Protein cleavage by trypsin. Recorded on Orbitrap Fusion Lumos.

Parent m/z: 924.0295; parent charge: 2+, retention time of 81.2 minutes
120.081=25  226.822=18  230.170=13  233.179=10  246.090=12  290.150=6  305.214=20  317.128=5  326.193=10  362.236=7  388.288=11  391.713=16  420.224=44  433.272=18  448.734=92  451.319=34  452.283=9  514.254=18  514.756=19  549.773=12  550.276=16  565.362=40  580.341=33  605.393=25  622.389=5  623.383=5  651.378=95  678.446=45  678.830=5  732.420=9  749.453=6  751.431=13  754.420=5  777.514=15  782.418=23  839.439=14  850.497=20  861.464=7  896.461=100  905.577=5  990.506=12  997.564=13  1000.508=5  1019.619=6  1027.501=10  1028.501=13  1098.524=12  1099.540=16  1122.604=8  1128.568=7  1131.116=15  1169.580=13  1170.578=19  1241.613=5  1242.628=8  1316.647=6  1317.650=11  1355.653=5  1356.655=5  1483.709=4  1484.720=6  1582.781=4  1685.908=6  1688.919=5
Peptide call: (+304.21)-FVAEVFTGSPGK(+304.21)
Probability correct: 90%
Lower-ranked matches: -
PTMs: a TMTpro tag on the N-terminus and a TMTpro tag on K12; Formula: C74[13C]14H137N15[15N]4O23; Intensity explained: 16%; Bond coverage: 8 of 11; Peptide ends: one end was not made by the enzyme; Order not fixed by the main ion series: V2-A3, G8-S9, P10-G11
Peak identities:
120.081=25(imm F)  226.822=18(none)  230.170=13(none)  233.179=10(none)  246.090=12(none)  290.150=6(none)  305.214=20(intact tag)  317.128=5(none)  326.193=10(none)  362.236=7(none)  388.288=11(none)  391.713=16(none)  420.224=44(none)  433.272=18(none)  448.734=92(none)  451.319=34(y1)  452.283=9(b1)  514.254=18(none)  514.756=19(none)  549.773=12(none)  550.276=16(none)  565.362=40(none)  580.341=33(none)  605.393=25(y3)  622.389=5(b3)  623.383=5(none)  651.378=95(none)  678.446=45(none)  678.830=5(none)  732.420=9(y5-NH3)  749.453=6(y5)  751.431=13(b4)  754.420=5(none)  777.514=15(none)  782.418=23(none)  839.439=14(none)  850.497=20(b5)  861.464=7(none)  896.461=100(none)  905.577=5(none)  990.506=12(none)  997.564=13(b6)  1000.508=5(none)  1019.619=6(none)  1027.501=10(none)  1028.501=13(none)  1098.524=12(none)  1099.540=16(none)  1122.604=8(none)  1128.568=7(none)  1131.116=15(none)  1169.580=13(none)  1170.578=19(none)  1241.613=5(none)  1242.628=8(none)  1316.647=6(none)  1317.650=11(none)  1355.653=5(none)  1356.655=5(none)  1483.709=4(none)  1484.720=6(none)  1582.781=4(none)  1685.908=6(none)  1688.919=5(none)